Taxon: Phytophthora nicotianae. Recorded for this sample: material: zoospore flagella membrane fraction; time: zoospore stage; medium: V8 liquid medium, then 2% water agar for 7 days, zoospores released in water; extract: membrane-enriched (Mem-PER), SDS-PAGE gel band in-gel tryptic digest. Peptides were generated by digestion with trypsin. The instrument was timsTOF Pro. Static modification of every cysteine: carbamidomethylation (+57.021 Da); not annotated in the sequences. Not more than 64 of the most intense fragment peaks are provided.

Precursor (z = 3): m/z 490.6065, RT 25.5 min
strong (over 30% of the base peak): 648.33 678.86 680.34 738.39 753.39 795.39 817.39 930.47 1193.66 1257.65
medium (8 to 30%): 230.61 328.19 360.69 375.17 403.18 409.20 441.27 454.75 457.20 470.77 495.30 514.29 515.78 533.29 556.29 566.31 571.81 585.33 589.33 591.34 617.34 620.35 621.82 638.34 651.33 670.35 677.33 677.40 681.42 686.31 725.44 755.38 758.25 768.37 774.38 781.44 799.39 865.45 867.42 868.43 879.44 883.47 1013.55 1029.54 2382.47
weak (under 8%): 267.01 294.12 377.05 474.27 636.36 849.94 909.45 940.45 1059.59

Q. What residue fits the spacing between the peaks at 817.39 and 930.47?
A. The two peaks differ by 113.08; this matches leucine or isoleucine (L/I), residue mass 113.08.

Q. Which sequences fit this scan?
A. LVDLVLHM(ox)ATVDK (0.99)

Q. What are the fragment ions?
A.
- 328.19: b3
- 409.20: y7++
- 441.27: b4
- 533.29: y5
- 571.81: y10++
- 670.35: y12-NH3++
- 678.86: y12++
- 753.39: y7-CH4SO
- 817.39: y7
- 930.47: y8
- 1029.54: y9
- 1193.66: y11-CH4SO
- 1257.65: y11

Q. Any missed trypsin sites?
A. No site was missed.

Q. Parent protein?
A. Glyceraldehyde-3-phosphate dehydrogenase (AM588_10000198, A0A0W8CA57), residues 328 to 340 (shared; other genes: 5).

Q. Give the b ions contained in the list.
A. b3 and b4.

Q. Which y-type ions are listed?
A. y5, y7, y8, y9, y10, y11 and y12.